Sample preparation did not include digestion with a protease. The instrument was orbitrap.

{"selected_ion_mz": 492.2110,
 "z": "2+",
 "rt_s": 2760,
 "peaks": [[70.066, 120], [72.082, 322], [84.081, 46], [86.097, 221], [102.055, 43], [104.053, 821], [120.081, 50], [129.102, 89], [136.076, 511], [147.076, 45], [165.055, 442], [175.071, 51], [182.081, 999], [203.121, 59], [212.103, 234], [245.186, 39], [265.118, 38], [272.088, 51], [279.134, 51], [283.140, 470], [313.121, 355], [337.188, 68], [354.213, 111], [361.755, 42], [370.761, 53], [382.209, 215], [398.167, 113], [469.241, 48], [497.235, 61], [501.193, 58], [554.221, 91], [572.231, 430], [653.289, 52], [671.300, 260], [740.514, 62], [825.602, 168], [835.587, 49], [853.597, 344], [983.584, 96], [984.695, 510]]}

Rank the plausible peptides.
SSDPNAVMY
Assignment confidence: almost certain, 99%
Competing matches: none

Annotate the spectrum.
ion	m/z
y1	182.081
imm(M)	104.053
imm(Y)	136.076
int PNA	283.140
b6	572.231
y2	313.121
imm(V)	72.082
b7	671.300
int PN	212.103
int PNAV	382.209
imm(P)	70.066
int DPNA	398.167
b6-H2O	554.221
b5	501.193
b7-H2O	653.289
b2	175.071
b3-H2O	272.088
a2	147.076

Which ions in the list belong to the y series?
y1 and y2.